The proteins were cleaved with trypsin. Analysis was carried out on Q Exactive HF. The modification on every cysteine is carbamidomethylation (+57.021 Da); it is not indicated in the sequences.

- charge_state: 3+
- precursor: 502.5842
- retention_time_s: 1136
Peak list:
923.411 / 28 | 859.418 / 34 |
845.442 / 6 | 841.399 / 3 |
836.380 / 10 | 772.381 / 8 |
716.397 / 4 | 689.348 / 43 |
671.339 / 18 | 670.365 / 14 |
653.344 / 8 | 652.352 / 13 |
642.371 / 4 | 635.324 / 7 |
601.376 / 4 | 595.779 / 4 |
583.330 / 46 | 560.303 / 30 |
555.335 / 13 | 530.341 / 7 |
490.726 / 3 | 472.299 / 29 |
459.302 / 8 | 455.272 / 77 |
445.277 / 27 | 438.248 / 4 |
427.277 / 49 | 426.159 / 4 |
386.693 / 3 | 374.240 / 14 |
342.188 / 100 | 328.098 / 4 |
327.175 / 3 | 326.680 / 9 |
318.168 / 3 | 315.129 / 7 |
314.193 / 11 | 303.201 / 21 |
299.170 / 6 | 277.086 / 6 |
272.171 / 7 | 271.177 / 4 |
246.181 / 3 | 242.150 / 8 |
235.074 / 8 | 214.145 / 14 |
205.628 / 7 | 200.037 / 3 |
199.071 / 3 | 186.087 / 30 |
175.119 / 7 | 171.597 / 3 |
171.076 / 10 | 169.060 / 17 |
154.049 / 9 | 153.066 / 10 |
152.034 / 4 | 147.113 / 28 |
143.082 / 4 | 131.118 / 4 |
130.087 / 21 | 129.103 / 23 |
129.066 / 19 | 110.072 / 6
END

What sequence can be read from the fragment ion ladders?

Precursor m/z 502.5842 at 3+ works out to 1504.731 Da neutral mass.

y series read C-terminus first; origin at water plus a proton (19.018):
y1 147.113: +128.095 = K
y2 246.181: +99.068 = V
y3 303.201: +57.020 = G
y4 374.240: +71.039 = A
y5 445.277: +71.037 = A
y6 560.303: +115.026 = D
y7 689.348: +129.045 = E
y8 836.380: +147.032 = M(+15.99)
y9 923.411: +87.031 = S
MH+ minus the last y ion: 582.33 = a gap, not read here

Reading from the N-terminal end, the b series starts at a proton (1.007):
b 342.188: +341.181 = a gap, not read here
b 455.272: +113.084 = L/I
b 583.330: +128.058 = Q
b 670.365: +87.035 = S

That gives [gap 341.181]LQSM(ox)EDAAGVK; these steps do not settle the rest. Each L may be isoleucine.

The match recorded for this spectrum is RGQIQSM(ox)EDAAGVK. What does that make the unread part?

RGQ accounts for the 341.181 gap (calc. 341.181).
Peptide mass: 1504.730 Da (calculated).

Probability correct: 0.99
Assignments: 129.066 [internal-AG]; 129.103 [y1-H2O]; 130.087 [y1-NH3]; 143.082 [internal-AA]; 147.113 [y1]; 171.597 [b3++]; 186.087 [internal-GQ]; 235.074 [internal-SM(ox)]; 242.150 [internal-QI]; 246.181 [y2]; 277.086 [internal-M(ox)E]; 299.170 [internal-GQI]; 303.201 [y3]; 314.193 [a3]; 315.129 [internal-DAAG]; 326.680 [b6-H2O++]; 327.175 [b6-NH3++]; 342.188 [b3]; 374.240 [y4]; 427.277 [a4]; 438.248 [b4-NH3]; 445.277 [y5]; 455.272 [b4]; 555.335 [a5]; 560.303 [y6]; 583.330 [b5]; 642.371 [a6]; 652.352 [b6-H2O]; 670.365 [b6]; 671.339 [y7-H2O]; 689.348 [y7]; 772.381 [y8-CH4SO]; 836.380 [y8]; 859.418 [y9-CH4SO]; 923.411 [y9]